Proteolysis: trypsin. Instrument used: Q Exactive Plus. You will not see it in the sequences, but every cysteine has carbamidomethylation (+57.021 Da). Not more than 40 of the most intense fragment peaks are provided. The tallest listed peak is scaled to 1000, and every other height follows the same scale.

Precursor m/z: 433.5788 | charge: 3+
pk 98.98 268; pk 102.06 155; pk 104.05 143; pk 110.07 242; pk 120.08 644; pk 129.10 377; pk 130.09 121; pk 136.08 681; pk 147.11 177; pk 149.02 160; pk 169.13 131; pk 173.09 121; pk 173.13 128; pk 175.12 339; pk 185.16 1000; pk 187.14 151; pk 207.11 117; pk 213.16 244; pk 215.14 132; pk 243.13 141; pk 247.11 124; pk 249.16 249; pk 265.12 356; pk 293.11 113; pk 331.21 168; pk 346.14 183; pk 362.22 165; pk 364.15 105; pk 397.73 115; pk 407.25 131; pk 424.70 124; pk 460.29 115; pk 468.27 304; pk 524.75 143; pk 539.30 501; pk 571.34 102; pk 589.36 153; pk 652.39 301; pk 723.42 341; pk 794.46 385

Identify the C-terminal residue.
Arginine (R)

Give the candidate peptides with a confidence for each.
VIEYAALAHGVR
Assignment confidence: 99%

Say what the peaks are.
102.06 -> imm(E), 110.07 -> imm(H), 136.08 -> imm(Y), 175.12 -> y1+, 185.16 -> a2+, 213.16 -> b2+, 215.14 -> int. IE-CO, 243.13 -> int. IE, 265.12 -> int. EY-CO, 293.11 -> int. EY, 331.21 -> y3+, 346.14 -> int. EYA-H2O, 362.22 -> y7++, 364.15 -> int. EYA, 397.73 -> y8++, 468.27 -> y4+, 539.30 -> y5+, 652.39 -> y6+, 723.42 -> y7+, 794.46 -> y8+